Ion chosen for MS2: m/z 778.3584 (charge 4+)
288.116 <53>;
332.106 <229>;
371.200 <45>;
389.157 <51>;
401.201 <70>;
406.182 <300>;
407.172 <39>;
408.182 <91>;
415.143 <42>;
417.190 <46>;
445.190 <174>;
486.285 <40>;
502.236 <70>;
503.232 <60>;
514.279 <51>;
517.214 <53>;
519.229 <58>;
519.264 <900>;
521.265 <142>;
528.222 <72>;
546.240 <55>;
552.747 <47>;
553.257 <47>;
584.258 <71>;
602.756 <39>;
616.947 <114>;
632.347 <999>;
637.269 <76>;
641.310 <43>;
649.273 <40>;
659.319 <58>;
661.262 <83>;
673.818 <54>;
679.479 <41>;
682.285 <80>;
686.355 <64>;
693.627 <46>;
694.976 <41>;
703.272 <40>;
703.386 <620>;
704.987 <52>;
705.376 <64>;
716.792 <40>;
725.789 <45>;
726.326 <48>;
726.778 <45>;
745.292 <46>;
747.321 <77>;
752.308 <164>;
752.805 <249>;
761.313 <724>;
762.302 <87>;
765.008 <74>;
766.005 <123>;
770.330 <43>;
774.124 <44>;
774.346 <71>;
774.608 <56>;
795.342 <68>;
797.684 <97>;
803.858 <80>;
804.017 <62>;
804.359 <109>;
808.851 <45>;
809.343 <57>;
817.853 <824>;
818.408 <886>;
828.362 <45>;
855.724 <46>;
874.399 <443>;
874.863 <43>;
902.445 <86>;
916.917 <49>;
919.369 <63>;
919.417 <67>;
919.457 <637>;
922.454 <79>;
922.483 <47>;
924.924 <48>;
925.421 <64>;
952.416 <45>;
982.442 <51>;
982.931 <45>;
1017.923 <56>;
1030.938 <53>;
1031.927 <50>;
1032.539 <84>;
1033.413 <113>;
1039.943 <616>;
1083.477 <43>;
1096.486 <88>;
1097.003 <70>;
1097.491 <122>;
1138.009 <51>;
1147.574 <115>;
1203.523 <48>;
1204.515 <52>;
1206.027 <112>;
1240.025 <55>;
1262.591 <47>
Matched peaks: y3 +C(+57.02)AR at 406.182, y4 +I at 519.264, y5 +I at 632.347, y6 +A at 703.386, y7 +D at 818.408, y8 +T at 919.457, y9 +L at 1032.539, y10 +D at 1147.574, y11 +D at 1262.591, b8 at 1033.413, b8^2+ at 517.214, b10 +VA at 1203.523, b11^2+ +C(+57.02) at 682.285, b12^2+ +S at 725.789, b13^2+ +A at 761.313, b14^2+ +L at 817.853, b15^2+ +I at 874.399, b16^2+ +T at 924.924, b16^3+ at 616.947, b17^2+ +D at 982.442, b18^2+ +D at 1039.943, b18^3+ at 693.627, b19^2+ +L at 1096.486, b20^3+ +T at 765.008, b21^2+ +D at 1204.515, b22^2+ +A at 1240.025, y3-17 at 389.157, y4-17 at 502.236, y6-17 at 686.355, y7-17^2+ at 401.201, y8-17 at 902.445, y12-17^2+ at 673.818, b12-18^2+ at 716.792, b13-18^2+ at 752.308, b13-17^2+ at 752.805, b14-18^2+ at 808.851, b14-17^2+ at 809.343, b18-18^2+ at 1030.938, b20-18^2+ at 1138.009, internal TDA at 288.116, internal TDD at 332.106, internal ITDD at 445.190, b16^2+ isotope at 925.421
Leading candidate: LQENNHC(+57.02)HVAC(+57.02)SALITDDLTDAIIC(+57.02)AR 99%
PTMs: carbamidomethylation on C7, carbamidomethylation on C11 and carbamidomethylation on C25
Precursor error: -10.7 ppm
Matched intensity: 73%
Backbone bonds with an ion: 16 of 26
Observed mass: 3109.404 Da
Stretches of unproven order: L1-H8, V9-A10, C25-R27

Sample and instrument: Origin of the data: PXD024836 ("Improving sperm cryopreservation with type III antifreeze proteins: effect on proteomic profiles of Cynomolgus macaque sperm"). Sample details: organism: Macaca fascicularis; material: sperm. Proteins were proteolysed with trypsin. Recorded on timsTOF Pro.